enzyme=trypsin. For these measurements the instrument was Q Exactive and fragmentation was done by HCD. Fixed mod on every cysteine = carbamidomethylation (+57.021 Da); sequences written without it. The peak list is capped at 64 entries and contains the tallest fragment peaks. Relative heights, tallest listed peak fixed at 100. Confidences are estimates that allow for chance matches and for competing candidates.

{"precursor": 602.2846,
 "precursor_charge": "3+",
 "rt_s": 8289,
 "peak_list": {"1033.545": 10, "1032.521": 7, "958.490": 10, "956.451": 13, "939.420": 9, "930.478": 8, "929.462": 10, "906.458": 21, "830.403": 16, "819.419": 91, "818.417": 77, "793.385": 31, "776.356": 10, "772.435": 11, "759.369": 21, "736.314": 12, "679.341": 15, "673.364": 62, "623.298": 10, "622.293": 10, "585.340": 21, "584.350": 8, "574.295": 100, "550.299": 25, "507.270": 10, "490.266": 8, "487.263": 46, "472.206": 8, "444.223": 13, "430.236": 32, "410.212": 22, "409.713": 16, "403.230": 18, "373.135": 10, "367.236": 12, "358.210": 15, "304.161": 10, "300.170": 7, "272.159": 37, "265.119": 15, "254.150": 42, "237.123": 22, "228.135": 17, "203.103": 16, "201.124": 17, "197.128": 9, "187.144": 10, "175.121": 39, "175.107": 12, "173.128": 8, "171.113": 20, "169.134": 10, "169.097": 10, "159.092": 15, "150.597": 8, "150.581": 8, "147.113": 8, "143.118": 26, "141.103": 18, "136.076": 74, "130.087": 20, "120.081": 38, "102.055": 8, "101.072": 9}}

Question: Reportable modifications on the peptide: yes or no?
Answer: No.

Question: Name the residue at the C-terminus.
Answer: The residue is arginine (R).

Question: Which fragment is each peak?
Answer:
175.12,y1
304.16,y2
403.23,y3
550.30,y4
679.34,y5
793.39,y6
956.45,y7
265.12,b2
736.31,b6
776.36,y6-NH3
939.42,y7-NH3
237.12,a2
373.14,internal QED
472.21,internal VQED
101.07,imm Q
102.06,imm E
120.08,imm F
136.08,imm Y

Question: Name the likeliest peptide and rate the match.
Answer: TYVQEDIYNEFVER
Conf.: secure

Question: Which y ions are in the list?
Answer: y1, y2, y3, y4, y5, y6 and y7.

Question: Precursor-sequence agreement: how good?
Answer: Calculation gives m/z 602.2845, hence an error of +0.2 ppm.